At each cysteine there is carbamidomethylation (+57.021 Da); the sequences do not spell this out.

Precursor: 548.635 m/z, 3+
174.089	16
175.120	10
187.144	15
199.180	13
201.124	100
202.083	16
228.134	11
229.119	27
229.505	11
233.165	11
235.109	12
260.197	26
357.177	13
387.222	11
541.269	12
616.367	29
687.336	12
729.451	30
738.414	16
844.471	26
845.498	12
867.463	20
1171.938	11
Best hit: NSDKIELDIENLIK
Confidence: 0.99
Could also be: nothing close
Theoretical neutral mass: 1642.8778 Da | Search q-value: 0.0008 | Order not fixed by the main ion series: N1-S2, D3-E6, E10-N11, I13-K14
Annotation: 174.089 -> a2; 187.144 -> y3++; 202.083 -> b2; 260.197 -> y2; 357.177 -> internal IEN; 616.367 -> y5; 687.336 -> b6; 729.451 -> y6; 844.471 -> y7

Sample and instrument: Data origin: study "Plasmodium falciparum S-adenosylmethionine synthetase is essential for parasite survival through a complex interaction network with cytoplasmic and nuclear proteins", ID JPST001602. Sample conditions: organism: Plasmodium falciparum; strain: NF54; extract: streptavidin pull-down of biotinylated proteins; method: nanoLC-MS/MS Orbitrap Exploris 480 DDA positive mode. The enzyme used for digestion was trypsin. Ion dissociation was performed by HCD.